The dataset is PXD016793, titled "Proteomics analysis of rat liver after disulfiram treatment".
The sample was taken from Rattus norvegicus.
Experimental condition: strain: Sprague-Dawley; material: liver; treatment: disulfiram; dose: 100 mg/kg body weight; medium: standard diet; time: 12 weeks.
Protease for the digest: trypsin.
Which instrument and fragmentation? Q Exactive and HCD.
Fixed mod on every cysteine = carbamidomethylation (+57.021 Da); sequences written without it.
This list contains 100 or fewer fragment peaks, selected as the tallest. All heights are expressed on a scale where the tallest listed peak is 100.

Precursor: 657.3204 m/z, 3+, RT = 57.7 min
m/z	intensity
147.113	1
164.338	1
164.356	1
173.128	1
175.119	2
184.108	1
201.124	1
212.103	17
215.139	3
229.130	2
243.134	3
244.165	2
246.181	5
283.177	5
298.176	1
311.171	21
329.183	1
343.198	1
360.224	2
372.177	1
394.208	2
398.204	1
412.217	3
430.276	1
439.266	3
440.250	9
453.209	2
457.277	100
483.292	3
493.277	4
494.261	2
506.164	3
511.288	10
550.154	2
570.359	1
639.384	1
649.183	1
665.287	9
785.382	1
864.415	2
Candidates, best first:
1. LEELENVSRDPSNENPK [90%]
Formula: C81H132N24O33
Calculated mass: 1968.9389 Da
Precursor mass error: +0.3 ppm
Explained intensity: 6%
Cleavages seen: 5 of 16
Source protein: RNA helicase (Rig1, A0A8I6GKW7)
Residues: 595-611
Taxon: Rattus norvegicus
Neutral mass: 1968.939 Da
Peak identities:
147.113 → y(1)+
215.139 → a(2)+
243.134 → b(2)+
244.165 → y(2)+
372.177 → b(3)+
785.382 → y(7)+
864.415 → y(15)++